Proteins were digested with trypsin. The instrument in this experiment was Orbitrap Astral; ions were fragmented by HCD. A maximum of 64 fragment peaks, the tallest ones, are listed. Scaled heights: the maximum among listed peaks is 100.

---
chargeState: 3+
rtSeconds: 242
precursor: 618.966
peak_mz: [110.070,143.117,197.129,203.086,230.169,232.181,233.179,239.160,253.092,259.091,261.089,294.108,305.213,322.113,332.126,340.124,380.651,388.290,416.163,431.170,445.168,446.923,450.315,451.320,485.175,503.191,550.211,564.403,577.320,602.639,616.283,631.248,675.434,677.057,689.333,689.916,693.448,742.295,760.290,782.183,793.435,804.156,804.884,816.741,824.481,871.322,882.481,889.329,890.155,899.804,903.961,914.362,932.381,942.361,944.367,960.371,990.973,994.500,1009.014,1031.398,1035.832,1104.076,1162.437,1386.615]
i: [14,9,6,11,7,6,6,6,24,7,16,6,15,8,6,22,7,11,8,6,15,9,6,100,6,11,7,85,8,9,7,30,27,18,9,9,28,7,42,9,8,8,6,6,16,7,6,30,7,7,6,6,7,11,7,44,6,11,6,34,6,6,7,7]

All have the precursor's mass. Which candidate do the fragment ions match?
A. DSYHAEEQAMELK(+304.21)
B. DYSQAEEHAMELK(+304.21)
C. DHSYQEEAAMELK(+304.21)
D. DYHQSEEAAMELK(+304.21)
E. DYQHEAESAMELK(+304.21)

C - DHSYQEEAAMELK(+304.21). Counting the matched b and y ions gives 8 for A, 7 for B, 15 for C, 13 for D and 7 for E.

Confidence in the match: 0.99
Marked peaks: 110.07: immonium H, 203.09: int AM, 253.09: b2+, 259.09: int EE, 261.09: int ME, 305.21: whole tag, 322.11: b3-H2O+, 332.13: int AME, 340.12: b3+, 380.65: b6++, 445.17: b7++, 451.32: y1+, 485.18: b4-H2O+, 503.19: b4+, 550.21: int YQEE, 564.40: y2+, 631.25: b5+, 675.43: y3-H2O+, 693.45: y3+, 760.29: b6+, 824.48: y4+, 871.32: b7-H2O+, 889.33: b7+, 942.36: b8-H2O+, 960.37: b8+, 1031.40: b9+, 1162.44: b10+